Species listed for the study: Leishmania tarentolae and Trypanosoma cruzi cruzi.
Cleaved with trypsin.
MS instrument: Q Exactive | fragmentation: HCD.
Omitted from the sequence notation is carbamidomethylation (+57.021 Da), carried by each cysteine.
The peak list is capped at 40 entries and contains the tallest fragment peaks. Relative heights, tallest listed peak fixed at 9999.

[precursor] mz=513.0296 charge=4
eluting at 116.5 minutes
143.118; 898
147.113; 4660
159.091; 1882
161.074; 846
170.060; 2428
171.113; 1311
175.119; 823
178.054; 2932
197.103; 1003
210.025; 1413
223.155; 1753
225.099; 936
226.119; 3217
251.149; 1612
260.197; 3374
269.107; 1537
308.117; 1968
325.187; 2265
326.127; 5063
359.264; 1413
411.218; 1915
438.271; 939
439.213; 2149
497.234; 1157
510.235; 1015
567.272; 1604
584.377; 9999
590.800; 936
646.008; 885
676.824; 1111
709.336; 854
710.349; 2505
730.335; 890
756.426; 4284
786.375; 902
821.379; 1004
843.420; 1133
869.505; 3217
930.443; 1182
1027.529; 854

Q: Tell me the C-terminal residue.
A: K, that is, lysine.

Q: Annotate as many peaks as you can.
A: [(584.38, "y5"), (326.13, "int GMH"), (147.11, "y1"), (756.43, "y7"), (260.20, "y2"), (226.12, "int PQ"), (869.51, "y8"), (325.19, "int PQV"), (439.21, "b4"), (411.22, "a4"), (223.16, "int HI-28"), (251.15, "int HI"), (269.11, "int MH"), (359.26, "y3"), (171.11, "b2"), (843.42, "b7"), (197.10, "int SH-28"), (438.27, "int PQVL"), (225.10, "int SH"), (590.80, "b10^2+"), (143.12, "a2"), (646.01, "y17^3+")]

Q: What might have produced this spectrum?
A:
1. LGMHIQYLSHLGDPQVLK [99%]